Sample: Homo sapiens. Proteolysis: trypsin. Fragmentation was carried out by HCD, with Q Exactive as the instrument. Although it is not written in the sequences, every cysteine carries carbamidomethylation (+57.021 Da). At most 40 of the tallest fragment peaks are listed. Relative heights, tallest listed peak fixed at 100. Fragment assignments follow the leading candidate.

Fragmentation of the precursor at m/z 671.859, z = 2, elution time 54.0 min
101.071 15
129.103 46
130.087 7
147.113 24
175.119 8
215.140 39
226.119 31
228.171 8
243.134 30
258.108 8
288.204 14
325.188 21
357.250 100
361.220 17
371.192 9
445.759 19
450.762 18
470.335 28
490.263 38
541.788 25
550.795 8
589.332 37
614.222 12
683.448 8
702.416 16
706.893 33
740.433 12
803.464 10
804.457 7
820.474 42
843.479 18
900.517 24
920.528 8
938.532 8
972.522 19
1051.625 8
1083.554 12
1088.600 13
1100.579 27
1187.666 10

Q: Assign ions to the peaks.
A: 357.25 [y3]; 129.10 [y1-H2O]; 215.14 [a2]; 243.13 [b2]; 470.34 [y4]; 1100.58 [y9]; 541.79 [y9-H2O^2]; 147.11 [y1]; 972.52 [y8]; 843.48 [y7]; 101.07 [Imm-Q]; 1083.55 [y9-NH3]; 371.19 [b3]; 550.80 [y9^2]; 683.45 [y6]; 258.11 [EQ internal]; 130.09 [y1-NH3]

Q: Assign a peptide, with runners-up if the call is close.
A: LEQECNVLPLK (confident)